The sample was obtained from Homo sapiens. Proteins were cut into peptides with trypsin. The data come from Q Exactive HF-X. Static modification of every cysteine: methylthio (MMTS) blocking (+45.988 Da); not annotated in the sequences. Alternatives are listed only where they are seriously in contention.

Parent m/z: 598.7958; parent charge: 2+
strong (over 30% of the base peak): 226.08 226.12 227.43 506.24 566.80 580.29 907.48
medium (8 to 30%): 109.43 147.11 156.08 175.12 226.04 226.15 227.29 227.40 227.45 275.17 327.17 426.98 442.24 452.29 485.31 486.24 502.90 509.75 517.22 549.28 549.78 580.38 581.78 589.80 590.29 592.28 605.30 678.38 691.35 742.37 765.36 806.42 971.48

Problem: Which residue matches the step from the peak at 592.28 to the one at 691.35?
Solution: For a gap of 99.07, the match is valine (V), with residue mass 99.07.

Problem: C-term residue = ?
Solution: Arginine [R].

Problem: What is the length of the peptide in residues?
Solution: Residues: 10.

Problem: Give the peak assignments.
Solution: 175.12 y1, 506.24 y4, 605.30 y5, 742.37 y6, 971.48 y8, 486.24 y8++, 226.12 b2, 327.17 b3, 592.28 b5, 691.35 b6, 442.24 y4-CH4SO, 907.48 y8-CH4SO, 566.80 precursor-CH4SO++, 589.80 precursor-H2O++, 590.29 precursor-NH3++

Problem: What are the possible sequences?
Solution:
  PQTQHVSPM(+15.99)R 99%

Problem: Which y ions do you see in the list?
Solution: y1, y4, y5, y6 and y8.

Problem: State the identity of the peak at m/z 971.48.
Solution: The m/z 971.48 peak is y8, meaning the last 8 residues (TQHVSPMR), charge 1+.

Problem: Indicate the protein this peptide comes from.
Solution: Elongation factor 1-delta (EEF1D, P29692), residues 127 to 136.